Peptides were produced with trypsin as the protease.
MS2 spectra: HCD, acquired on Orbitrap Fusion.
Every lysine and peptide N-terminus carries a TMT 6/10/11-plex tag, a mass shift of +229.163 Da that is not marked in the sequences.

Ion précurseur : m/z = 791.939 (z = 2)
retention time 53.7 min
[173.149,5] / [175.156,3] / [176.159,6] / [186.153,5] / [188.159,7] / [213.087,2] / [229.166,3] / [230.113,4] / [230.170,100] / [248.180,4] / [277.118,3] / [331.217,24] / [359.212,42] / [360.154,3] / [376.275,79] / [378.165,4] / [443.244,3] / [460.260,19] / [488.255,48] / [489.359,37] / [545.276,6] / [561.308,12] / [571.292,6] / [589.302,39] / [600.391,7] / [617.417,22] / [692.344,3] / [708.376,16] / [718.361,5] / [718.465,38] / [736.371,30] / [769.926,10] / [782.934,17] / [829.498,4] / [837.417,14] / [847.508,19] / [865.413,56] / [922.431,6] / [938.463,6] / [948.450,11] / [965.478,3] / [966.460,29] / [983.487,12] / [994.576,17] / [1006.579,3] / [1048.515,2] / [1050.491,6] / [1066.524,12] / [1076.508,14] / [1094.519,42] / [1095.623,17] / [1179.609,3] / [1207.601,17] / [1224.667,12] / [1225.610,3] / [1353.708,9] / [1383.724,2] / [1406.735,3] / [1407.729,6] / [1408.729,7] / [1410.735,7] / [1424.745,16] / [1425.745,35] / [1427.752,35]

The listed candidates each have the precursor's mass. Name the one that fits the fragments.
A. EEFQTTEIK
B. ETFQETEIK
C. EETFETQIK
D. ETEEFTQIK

Answer: C (EETFETQIK). Looking at matched b and y ions, we get 9 for A, 8 for B, 16 for C and 13 for D.

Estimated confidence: 0.99
Fragment assignments: y1 at 376.275; y2 at 489.359; y3 at 617.417; y4 at 718.465; y5 at 847.508; y6 at 994.576; y7 at 1095.623; y8 at 1224.667; b1 at 359.212; b2 at 488.255; b3 at 589.302; b4 at 736.371; b5 at 865.413; b6 at 966.460; b7 at 1094.519; b8 at 1207.601; y3-NH3 at 600.391; y5-H2O at 829.498; b3-H2O at 571.292; b4-H2O at 718.361; b6-H2O at 948.450; b7-H2O at 1076.508; a1 at 331.217; a2 at 460.260; a3 at 561.308; a4 at 708.376; a5 at 837.417; a6 at 938.463; a7 at 1066.524; a8 at 1179.609; p-H2O++ at 782.934; internal TQ at 230.113; internal FE at 277.118; internal ETF-H2O at 360.154; internal ETF at 378.165; whole tag at 230.170